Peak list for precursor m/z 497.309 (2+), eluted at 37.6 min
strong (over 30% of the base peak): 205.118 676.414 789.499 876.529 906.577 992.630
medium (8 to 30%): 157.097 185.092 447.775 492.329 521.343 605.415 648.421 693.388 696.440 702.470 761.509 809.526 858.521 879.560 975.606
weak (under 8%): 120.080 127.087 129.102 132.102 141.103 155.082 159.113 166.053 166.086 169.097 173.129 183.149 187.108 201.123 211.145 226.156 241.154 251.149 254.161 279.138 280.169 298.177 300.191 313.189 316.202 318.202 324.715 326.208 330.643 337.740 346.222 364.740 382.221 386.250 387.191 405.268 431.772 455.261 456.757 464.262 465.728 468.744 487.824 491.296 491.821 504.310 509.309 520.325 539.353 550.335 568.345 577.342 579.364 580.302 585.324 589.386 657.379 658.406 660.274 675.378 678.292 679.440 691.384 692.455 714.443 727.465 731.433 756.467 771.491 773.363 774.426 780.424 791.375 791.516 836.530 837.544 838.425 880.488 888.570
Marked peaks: 205.118 y2+, 318.202 y3+, 455.261 y4+, 568.345 y5+, 696.440 y6+, 809.526 y7+, 405.268 y7++, 906.577 y8+, 185.092 b2+, 298.177 b3+, 539.353 b5+, 676.414 b6+, 789.499 b7+, 876.529 b8+, 187.108 y2-H2O+, 300.191 y3-H2O+, 550.335 y5-H2O+, 791.516 y7-H2O+, 888.570 y8-H2O+, 521.343 b5-H2O+, 658.406 b6-H2O+, 771.491 b7-H2O+, 386.250 b7-H2O++, 858.521 b8-H2O+, 157.097 a2+, 648.421 a6+, 173.129 internal LS-CO, 183.149 internal PI-CO, 201.123 internal LS, 211.145 internal PI, 251.149 internal LH, 492.329 internal IKLH, 589.386 internal PIKLH, 702.470 internal PIKLHL
Putative IDs:
- SPIKLHLSV - firm, 99%
Modified residues: none | Monoisotopic mass: 992.6019 Da | Matched intensity: 54% | From protein: Intermembrane lipid transfer protein VPS13A (VPS13A, Q96RL7) | Position in protein: 2772-2780 | Taxon: Homo sapiens | Neutral mass: 992.603 Da | Order not shown by the fragments: none

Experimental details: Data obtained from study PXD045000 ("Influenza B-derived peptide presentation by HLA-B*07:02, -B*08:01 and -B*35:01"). The sample comes from Homo sapiens. Sample details: strain: C1R.B*07:02; material: B-lymphoblastoid cells; genotype: transfected with HLA-B*07:02; treatment: uninfected; extract: HLA class I peptides immunopurified with W6/32 antibody; fraction: pool 1. Undigested sample; no protease applied. Instrument used: Q Exactive.